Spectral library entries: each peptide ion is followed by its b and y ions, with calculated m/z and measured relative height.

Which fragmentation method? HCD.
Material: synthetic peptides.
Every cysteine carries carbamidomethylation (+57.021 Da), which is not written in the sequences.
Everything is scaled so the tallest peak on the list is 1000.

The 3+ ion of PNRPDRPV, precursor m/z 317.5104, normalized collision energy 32
mass 184.606, relInt 20, id b(3)++
mass 212.103, relInt 70, id b(2)
mass 215.139, relInt 290, id y(2)
mass 290.646, relInt 30, id b(5)++
mass 292.164, relInt 70, id y(5)++
mass 368.204, relInt 30, id b(3)
mass 368.696, relInt 30, id b(6)++
mass 370.214, relInt 60, id y(6)++
mass 371.240, relInt 210, id y(3)
mass 427.236, relInt 1000, id y(7)++
mass 486.267, relInt 110, id y(4)
mass 580.284, relInt 40, id b(5)
mass 583.320, relInt 570, id y(5)

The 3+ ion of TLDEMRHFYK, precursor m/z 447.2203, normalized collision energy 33
mass 147.113, relInt 750, id y(1)
mass 215.139, relInt 170, id b(2)
mass 310.176, relInt 560, id y(2)
mass 330.166, relInt 40, id b(3)
mass 441.226, relInt 250, id y(6)++
mass 442.208, relInt 40, id b(7)++
mass 457.245, relInt 170, id y(3)
mass 505.747, relInt 270, id y(7)++
mass 563.261, relInt 1000, id y(8)++
mass 594.303, relInt 80, id y(4)
mass 619.803, relInt 460, id y(9)++
mass 750.405, relInt 100, id y(5)
mass 881.445, relInt 150, id y(6)
mass 883.409, relInt 40, id b(7)
mass 1010.488, relInt 60, id y(7)
mass 1125.515, relInt 80, id y(8)

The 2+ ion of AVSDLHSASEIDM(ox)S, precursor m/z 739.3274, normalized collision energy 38
mass 106.050, relInt 70, id y(1)
mass 171.113, relInt 1000, id b(2)
mass 253.085, relInt 940, id y(2)
mass 258.145, relInt 140, id b(3)
mass 368.112, relInt 320, id y(3)
mass 373.172, relInt 470, id b(4)
mass 486.256, relInt 190, id b(5)
mass 623.315, relInt 990, id b(6)
mass 710.347, relInt 810, id b(7)
mass 781.384, relInt 530, id b(8)
mass 868.416, relInt 340, id b(9)
mass 997.458, relInt 870, id b(10)
mass 1110.543, relInt 120, id b(11)
mass 1225.570, relInt 290, id b(12)

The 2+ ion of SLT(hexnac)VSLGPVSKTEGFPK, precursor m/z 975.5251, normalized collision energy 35
mass 147.113, relInt 60, id y(1)
mass 201.123, relInt 460, id b(2)
mass 244.166, relInt 640, id y(2)
mass 391.234, relInt 50, id y(3)
mass 448.255, relInt 130, id y(4)
mass 545.301, relInt 100, id y(10)++
mass 573.811, relInt 160, id y(11)++
mass 577.298, relInt 60, id y(5)
mass 630.353, relInt 50, id y(12)++
mass 673.869, relInt 130, id y(13)++
mass 678.346, relInt 170, id y(6)
mass 723.404, relInt 60, id y(14)++
mass 806.441, relInt 90, id y(7)
mass 875.467, relInt 100, id y(15)++
mass 893.473, relInt 250, id y(8)
mass 992.541, relInt 20, id y(9)
mass 1089.594, relInt 540, id y(10)
mass 1146.615, relInt 1000, id y(11)
mass 1259.699, relInt 270, id y(12)
mass 1346.731, relInt 470, id y(13)
mass 1445.800, relInt 90, id y(14)

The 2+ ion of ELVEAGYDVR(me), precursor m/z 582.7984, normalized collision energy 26
mass 189.135, relInt 60, id y(1)
mass 243.134, relInt 640, id b(2)
mass 288.203, relInt 350, id y(2)
mass 312.161, relInt 20, id y(5)++
mass 342.202, relInt 150, id b(3)
mass 403.230, relInt 130, id y(3)
mass 412.201, relInt 30, id y(7)++
mass 461.735, relInt 150, id y(8)++
mass 471.245, relInt 80, id b(4)
mass 518.277, relInt 10, id y(9)++
mass 542.282, relInt 50, id b(5)
mass 566.293, relInt 120, id y(4)
mass 599.304, relInt 10, id b(6)
mass 623.315, relInt 880, id y(5)
mass 694.352, relInt 920, id y(6)
mass 823.394, relInt 1000, id y(7)
mass 922.463, relInt 530, id y(8)

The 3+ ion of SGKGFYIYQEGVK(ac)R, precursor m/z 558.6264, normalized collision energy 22
mass 137.081, relInt 10, id b(3)++
mass 175.119, relInt 50, id y(1)
mass 251.161, relInt 30, id y(4)++
mass 273.156, relInt 20, id b(3)
mass 315.682, relInt 40, id y(5)++
mass 345.224, relInt 100, id y(2)
mass 377.200, relInt 80, id b(7)++
mass 379.711, relInt 160, id y(6)++
mass 444.293, relInt 60, id y(3)
mass 458.732, relInt 150, id b(8)++
mass 461.243, relInt 320, id y(7)++
mass 477.246, relInt 70, id b(5)
mass 501.314, relInt 640, id y(4)
mass 517.785, relInt 20, id y(8)++
mass 522.761, relInt 200, id b(9)++
mass 587.282, relInt 180, id b(10)++
mass 599.317, relInt 30, id y(9)++
mass 615.793, relInt 30, id b(11)++
mass 630.357, relInt 700, id y(5)
mass 640.309, relInt 380, id b(6)
mass 750.380, relInt 20, id b(13)++
mass 753.393, relInt 1000, id b(7)
mass 758.416, relInt 480, id y(6)
mass 916.456, relInt 260, id b(8)
mass 921.479, relInt 180, id y(7)
mass 1044.515, relInt 70, id b(9)

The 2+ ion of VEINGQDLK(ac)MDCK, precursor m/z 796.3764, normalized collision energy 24
mass 147.113, relInt 60, id y(1)
mass 229.118, relInt 1000, id b(2)
mass 307.143, relInt 350, id y(2)
mass 342.202, relInt 250, id b(3)
mass 422.170, relInt 400, id y(3)
mass 456.245, relInt 130, id b(4)
mass 513.267, relInt 70, id b(5)
mass 553.211, relInt 560, id y(4)
mass 568.757, relInt 50, id y(9)++
mass 625.779, relInt 230, id y(10)++
mass 641.325, relInt 40, id b(6)
mass 682.321, relInt 960, id y(11)++
mass 723.316, relInt 370, id y(5)
mass 836.400, relInt 210, id y(6)
mass 869.436, relInt 50, id b(8)
mass 951.427, relInt 460, id y(7)
mass 1039.542, relInt 140, id b(9)
mass 1079.486, relInt 130, id y(8)
mass 1136.507, relInt 760, id y(9)
mass 1170.582, relInt 60, id b(10)
mass 1250.550, relInt 870, id y(10)
mass 1285.609, relInt 50, id b(11)
mass 1363.634, relInt 340, id y(11)

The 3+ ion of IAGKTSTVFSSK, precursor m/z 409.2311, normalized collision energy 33
mass 147.113, relInt 320, id y(1)
mass 185.128, relInt 230, id b(2)
mass 234.145, relInt 440, id y(2)
mass 234.626, relInt 30, id y(4)++
mass 242.150, relInt 20, id b(3)
mass 321.177, relInt 650, id y(3)
mass 370.245, relInt 10, id b(4)
mass 468.245, relInt 810, id y(4)
mass 471.293, relInt 40, id b(5)
mass 492.772, relInt 130, id y(9)++
mass 521.282, relInt 170, id y(10)++
mass 556.801, relInt 320, id y(11)++
mass 567.314, relInt 230, id y(5)
mass 659.372, relInt 90, id b(7)
mass 668.361, relInt 220, id y(6)
mass 755.393, relInt 590, id y(7)
mass 758.441, relInt 20, id b(8)
mass 856.441, relInt 1000, id y(8)
mass 984.536, relInt 40, id y(9)
mass 1041.557, relInt 20, id y(10)

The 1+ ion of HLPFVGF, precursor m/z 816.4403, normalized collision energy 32
mass 166.086, relInt 80, id y(1)
mass 223.108, relInt 80, id y(2)
mass 251.150, relInt 770, id b(2)
mass 322.176, relInt 250, id y(3)
mass 469.245, relInt 90, id y(4)
mass 495.271, relInt 60, id b(4)
mass 566.297, relInt 1000, id y(5)
mass 594.340, relInt 110, id b(5)
mass 651.361, relInt 20, id b(6)
mass 679.381, relInt 80, id y(6)

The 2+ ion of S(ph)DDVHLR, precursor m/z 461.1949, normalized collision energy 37
mass 175.119, relInt 660, id y(1)
mass 262.669, relInt 160, id y(4)++
mass 283.033, relInt 10, id b(2)
mass 288.203, relInt 720, id y(2)
mass 320.182, relInt 70, id y(5)++
mass 377.696, relInt 10, id y(6)++
mass 398.060, relInt 20, id b(3)
mass 425.262, relInt 1000, id y(3)
mass 524.330, relInt 470, id y(4)
mass 639.357, relInt 210, id y(5)
mass 754.384, relInt 40, id y(6)

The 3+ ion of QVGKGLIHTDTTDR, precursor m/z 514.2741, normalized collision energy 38
mass 175.119, relInt 600, id y(1)
mass 228.134, relInt 60, id b(2)
mass 285.156, relInt 20, id b(3)
mass 290.146, relInt 40, id y(2)
mass 391.194, relInt 60, id y(3)
mass 417.253, relInt 10, id b(8)++
mass 423.191, relInt 330, id y(7)++
mass 479.733, relInt 40, id y(8)++
mass 492.241, relInt 630, id y(4)
mass 564.786, relInt 180, id y(10)++
mass 607.268, relInt 420, id y(5)
mass 626.338, relInt 10, id b(12)++
mass 628.833, relInt 30, id y(11)++
mass 657.344, relInt 150, id y(12)++
mass 708.316, relInt 1000, id y(6)
mass 845.375, relInt 510, id y(7)
mass 958.459, relInt 170, id y(8)
mass 1071.543, relInt 20, id y(9)
mass 1128.564, relInt 50, id y(10)

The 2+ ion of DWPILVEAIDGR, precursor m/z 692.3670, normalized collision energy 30
mass 175.119, relInt 20, id y(1)
mass 232.140, relInt 300, id y(2)
mass 302.114, relInt 390, id b(2)
mass 347.167, relInt 80, id y(3)
mass 399.166, relInt 180, id b(3)
mass 460.251, relInt 90, id y(4)
mass 512.250, relInt 70, id b(4)
mass 531.289, relInt 210, id y(5)
mass 541.814, relInt 670, id y(10)++
mass 625.334, relInt 70, id b(5)
mass 660.331, relInt 510, id y(6)
mass 724.403, relInt 30, id b(6)
mass 759.400, relInt 710, id y(7)
mass 872.484, relInt 1000, id y(8)
mass 985.568, relInt 230, id y(9)
mass 1082.620, relInt 690, id y(10)

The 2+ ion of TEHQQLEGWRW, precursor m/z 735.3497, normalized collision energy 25
mass 205.097, relInt 56, id y(1)
mass 361.198, relInt 56, id y(2)
mass 368.156, relInt 222, id b(3)
mass 496.215, relInt 111, id b(4)
mass 604.299, relInt 167, id y(4)
mass 620.305, relInt 1000, id y(9)++
mass 624.274, relInt 111, id b(5)
mass 633.305, relInt 167, id b(10)++
mass 733.342, relInt 167, id y(5)
mass 737.358, relInt 111, id b(6)
mass 846.426, relInt 167, id y(6)
mass 866.400, relInt 111, id b(7)
mass 974.484, relInt 222, id y(7)
mass 1102.543, relInt 222, id y(8)
mass 1239.602, relInt 56, id y(9)

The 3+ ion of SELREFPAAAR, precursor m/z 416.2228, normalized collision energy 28
mass 175.119, relInt 400, id y(1)
mass 217.082, relInt 170, id b(2)
mass 243.145, relInt 620, id y(5)++
mass 246.156, relInt 90, id y(2)
mass 308.158, relInt 50, id b(5)++
mass 317.193, relInt 420, id y(3)
mass 381.693, relInt 40, id b(6)++
mass 388.230, relInt 860, id y(4)
mass 430.219, relInt 50, id b(7)++
mass 459.251, relInt 80, id y(8)++
mass 485.283, relInt 1000, id y(5)
mass 515.793, relInt 780, id y(9)++
mass 580.315, relInt 120, id y(10)++
mass 615.310, relInt 380, id b(5)
mass 632.352, relInt 40, id y(6)
mass 761.394, relInt 40, id y(7)
mass 762.378, relInt 540, id b(6)